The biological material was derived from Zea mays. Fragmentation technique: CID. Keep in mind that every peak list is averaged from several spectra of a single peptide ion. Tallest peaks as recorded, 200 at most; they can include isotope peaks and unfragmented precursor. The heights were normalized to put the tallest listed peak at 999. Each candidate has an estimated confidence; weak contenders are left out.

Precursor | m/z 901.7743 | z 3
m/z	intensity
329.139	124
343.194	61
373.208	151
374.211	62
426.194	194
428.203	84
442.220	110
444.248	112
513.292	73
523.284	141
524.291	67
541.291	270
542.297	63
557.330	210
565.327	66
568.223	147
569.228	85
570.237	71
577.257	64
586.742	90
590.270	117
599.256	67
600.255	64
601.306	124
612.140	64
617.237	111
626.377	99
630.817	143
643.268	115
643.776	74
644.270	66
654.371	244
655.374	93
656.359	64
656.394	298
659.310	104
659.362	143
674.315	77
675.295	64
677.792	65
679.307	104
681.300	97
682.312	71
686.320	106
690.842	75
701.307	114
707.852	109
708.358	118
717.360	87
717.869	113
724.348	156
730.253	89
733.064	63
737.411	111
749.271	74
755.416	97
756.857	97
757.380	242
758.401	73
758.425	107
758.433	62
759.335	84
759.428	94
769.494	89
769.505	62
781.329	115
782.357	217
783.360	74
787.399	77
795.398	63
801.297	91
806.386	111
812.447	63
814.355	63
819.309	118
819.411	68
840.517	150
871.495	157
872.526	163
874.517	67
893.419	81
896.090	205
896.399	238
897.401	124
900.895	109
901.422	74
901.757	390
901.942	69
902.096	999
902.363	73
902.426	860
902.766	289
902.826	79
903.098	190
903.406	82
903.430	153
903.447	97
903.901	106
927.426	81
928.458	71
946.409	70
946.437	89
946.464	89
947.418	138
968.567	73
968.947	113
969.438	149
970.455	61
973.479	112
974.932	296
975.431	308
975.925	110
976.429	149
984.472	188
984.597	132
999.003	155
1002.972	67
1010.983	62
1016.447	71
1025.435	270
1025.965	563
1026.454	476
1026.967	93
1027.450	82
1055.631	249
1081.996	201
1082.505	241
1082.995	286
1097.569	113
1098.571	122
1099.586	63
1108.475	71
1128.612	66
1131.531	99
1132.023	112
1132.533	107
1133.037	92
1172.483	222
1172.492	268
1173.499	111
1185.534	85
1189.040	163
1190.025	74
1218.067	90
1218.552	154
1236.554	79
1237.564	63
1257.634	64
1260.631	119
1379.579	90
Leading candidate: LGVGDVITGGDLYATVFENTLM[+15.9949]QHH - very strong, 99%
PTMs: oxidation on M22
Formula: C119H183N31O39S
Backbone bonds with an ion: 15 of 24
Organism: Zea mays
Stretches of unproven order: L1-G4, G10-D11, A14-V16, M22-H25
Fragment assignments: internal GVGD 329.139; b5 442.220; a6 513.292; b6-18 523.284; b6-18+i 524.291; b6 541.291; b6+i 542.297; y4 568.223; y4+i 569.228; y9^2 586.742; a7 626.377; b7 654.371; b7+i 655.374; y11-18^2 677.792; y5 681.300; y5+i 682.312; b8-18 737.411; b8 755.416; y6 782.357; y6+i 783.360; b9 812.447; precursor-17^3 896.090; y7 896.399; y7+i 897.401; precursor^3 901.757; precursor^3+i 902.096; precursor^3+2i 902.426; precursor^3+3i 902.766; y16^2 946.437; y17^2 974.932; y17^2+i 975.431; y17^2+2i 975.925; y17^2+3i 976.429; b11 984.472; y18-18^2 1016.447; y8 1025.435; y19^2 1081.996; y19^2+i 1082.505; y19^2+2i 1082.995; b12 1097.569; b12+i 1098.571; b12+2i 1099.586; y20^2 1131.531; y20^2+i 1132.023; y20^2+2i 1132.533; y20^2+3i 1133.037; y9 1172.492; y9+i 1173.499; y21^2 1189.040; b13 1260.631